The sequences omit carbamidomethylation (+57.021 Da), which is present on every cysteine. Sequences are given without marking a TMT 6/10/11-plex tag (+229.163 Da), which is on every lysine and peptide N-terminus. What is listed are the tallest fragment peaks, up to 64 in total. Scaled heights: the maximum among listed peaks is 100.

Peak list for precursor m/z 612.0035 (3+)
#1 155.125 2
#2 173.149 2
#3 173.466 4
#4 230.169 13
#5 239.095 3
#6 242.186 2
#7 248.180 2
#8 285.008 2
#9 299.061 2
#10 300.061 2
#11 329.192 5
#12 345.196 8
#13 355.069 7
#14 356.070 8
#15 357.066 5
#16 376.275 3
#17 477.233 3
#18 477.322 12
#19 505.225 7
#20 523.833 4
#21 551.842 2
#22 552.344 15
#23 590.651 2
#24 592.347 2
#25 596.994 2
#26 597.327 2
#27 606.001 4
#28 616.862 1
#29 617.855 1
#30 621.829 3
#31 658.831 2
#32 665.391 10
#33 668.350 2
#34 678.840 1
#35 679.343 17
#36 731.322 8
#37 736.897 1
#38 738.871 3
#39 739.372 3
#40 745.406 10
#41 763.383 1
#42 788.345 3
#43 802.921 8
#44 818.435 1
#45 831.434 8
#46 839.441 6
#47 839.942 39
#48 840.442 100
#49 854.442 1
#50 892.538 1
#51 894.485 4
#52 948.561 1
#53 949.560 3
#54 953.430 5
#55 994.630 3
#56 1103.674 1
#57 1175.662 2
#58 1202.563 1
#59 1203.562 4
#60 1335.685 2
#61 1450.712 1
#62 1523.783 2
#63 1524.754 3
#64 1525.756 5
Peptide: DCPEGPKDTK
Reliability: secure
PTMs: only the fixed ones
Mass error: -1.3 ppm
Share of listed intensity explained: 32%
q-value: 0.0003
Neutral mass: 1832.989 Da
Stretches of unproven order: P6-K7
Identified fragments: 376.275 -> y1 | 477.322 -> y2 | 592.347 -> y3 | 523.833 -> y5++ | 1103.674 -> y6 | 552.344 -> y6++ | 616.862 -> y7++ | 665.391 -> y8++ | 745.406 -> y9++ | 345.196 -> b1 | 505.225 -> b2 | 731.322 -> b4 | 788.345 -> b5 | 621.829 -> b7++ | 679.343 -> b8++ | 736.897 -> y9-NH3++ | 477.233 -> a2 | 606.001 -> precursor-H2O+++ | 230.169 -> intact tag

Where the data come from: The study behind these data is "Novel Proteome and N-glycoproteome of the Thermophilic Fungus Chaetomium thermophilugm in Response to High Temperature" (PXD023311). Sampled organism(s): Thermochaetoides thermophila. Conditions of this sample: strain: CGMCC 3.17990; material: mycelium; medium: CCM medium; time: 3 days growth; temperature: 30, 50 and 55 °C mixed in one TMT set; fraction: 7. Protease used: trypsin. Instrument: Q Exactive Plus (fragmentation by HCD).